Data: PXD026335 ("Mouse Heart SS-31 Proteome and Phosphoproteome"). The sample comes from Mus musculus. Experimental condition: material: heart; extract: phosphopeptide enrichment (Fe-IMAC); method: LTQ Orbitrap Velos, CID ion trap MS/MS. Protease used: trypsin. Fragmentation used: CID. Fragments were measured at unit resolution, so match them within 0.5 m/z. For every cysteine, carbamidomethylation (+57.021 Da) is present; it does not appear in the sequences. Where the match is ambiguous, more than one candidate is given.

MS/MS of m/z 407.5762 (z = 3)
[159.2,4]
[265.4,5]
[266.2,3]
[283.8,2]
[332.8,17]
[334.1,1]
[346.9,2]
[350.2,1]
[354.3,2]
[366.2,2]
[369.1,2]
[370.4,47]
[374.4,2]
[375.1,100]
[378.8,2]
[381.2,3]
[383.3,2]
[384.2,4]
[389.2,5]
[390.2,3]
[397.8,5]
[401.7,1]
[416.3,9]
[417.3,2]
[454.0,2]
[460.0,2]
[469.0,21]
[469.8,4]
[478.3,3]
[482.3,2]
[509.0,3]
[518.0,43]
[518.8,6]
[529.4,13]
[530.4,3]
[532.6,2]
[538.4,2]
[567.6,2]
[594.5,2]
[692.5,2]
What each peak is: 416.3: y3, 529.4: y4, 265.4: y4++, 370.4: y6++, 518.0: y8++, 567.6: y9++, 482.3: b4, 692.5: b6, 469.0: y8-H3PO4++, 384.2: b4-H3PO4, 159.2: a2, 375.1: prec-H3PO4+++, 417.3: y3 isotope, 530.4: y4 isotope
Peptide: SVKS(+79.97)PLLIRK (99%)
Molecular formula: C52H98N15O16P
Calculated monoisotopic mass: 1219.7054 Da
Precursor error: +1.2 ppm
Matched intensity: 76%
Cleavages seen: 5 of 9
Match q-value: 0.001
Protein match: Titin (Ttn, A2ASS6)
Species: Mus musculus
Measured neutral mass: 1219.707 Da